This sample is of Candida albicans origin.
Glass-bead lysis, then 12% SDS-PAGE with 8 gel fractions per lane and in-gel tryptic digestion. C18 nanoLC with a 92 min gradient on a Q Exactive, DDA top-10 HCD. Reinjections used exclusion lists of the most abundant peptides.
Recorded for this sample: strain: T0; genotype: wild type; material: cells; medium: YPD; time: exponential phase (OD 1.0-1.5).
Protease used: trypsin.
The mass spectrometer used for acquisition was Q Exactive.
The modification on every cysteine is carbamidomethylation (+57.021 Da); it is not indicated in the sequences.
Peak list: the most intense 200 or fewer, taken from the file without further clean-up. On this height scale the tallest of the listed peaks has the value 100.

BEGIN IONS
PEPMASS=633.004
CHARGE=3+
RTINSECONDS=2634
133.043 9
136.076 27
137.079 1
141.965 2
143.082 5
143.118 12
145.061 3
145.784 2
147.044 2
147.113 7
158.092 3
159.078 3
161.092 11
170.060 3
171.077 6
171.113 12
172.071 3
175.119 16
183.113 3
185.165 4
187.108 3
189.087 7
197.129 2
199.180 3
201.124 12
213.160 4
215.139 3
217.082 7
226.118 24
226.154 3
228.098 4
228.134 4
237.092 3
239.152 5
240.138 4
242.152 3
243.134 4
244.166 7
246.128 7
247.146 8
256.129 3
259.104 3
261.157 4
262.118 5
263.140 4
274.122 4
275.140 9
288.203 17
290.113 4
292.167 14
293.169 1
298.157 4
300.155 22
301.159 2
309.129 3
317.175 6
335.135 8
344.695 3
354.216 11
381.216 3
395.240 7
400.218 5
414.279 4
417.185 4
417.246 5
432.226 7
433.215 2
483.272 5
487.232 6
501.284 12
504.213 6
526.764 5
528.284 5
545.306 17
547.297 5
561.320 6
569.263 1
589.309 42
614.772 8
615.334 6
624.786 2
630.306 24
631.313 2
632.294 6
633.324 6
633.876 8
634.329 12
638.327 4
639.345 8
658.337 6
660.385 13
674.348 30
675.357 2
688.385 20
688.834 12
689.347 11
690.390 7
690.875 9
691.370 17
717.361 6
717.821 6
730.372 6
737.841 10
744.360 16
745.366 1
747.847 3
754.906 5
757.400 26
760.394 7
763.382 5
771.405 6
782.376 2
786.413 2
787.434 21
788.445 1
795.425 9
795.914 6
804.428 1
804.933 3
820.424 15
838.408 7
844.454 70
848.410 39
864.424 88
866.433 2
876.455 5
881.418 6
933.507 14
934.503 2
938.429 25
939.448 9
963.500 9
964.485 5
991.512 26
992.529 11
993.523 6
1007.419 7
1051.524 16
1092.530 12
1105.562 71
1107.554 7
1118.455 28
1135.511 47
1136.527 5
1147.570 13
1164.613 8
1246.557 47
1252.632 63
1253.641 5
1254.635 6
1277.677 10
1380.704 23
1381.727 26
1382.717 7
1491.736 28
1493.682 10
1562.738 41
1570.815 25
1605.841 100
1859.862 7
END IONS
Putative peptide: YKPQKFNFGLEQEIR
Assignment confidence: 0.99
Other possibilities: n/a
Theoretical neutral mass: 1895.9894 Da; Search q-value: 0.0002; Species: Candida albicans; Observed mass: 1895.990 Da; Order taken from the database: Y1-K2
Interpreted peaks:
* 175.119 = y1
* 288.203 = y2
* 417.246 = y3
* 545.306 = y4
* 674.348 = y5
* 787.434 = y6
* 844.454 = y7
* 991.512 = y8
* 1105.562 = y9
* 1252.632 = y10
* 690.875 = y11++
* 754.906 = y12++
* 1605.841 = y13
* 292.167 = b2
* 158.092 = y1-NH3
* 400.218 = y3-NH3
* 528.284 = y4-NH3
* 275.140 = b2-NH3
* 300.155 = int. GLE
* 354.216 = int. KPQ
* 432.226 = int. NFGL
* 501.284 = int. PQKF
* 136.076 = imm. Y
* 137.079 = imm. Y M+1
* 293.169 = b2 M+1
* 301.159 = int. GLE M+1
* 675.357 = y5 M+1
* 1253.641 = y10 M+1
* 1254.635 = y10 M+2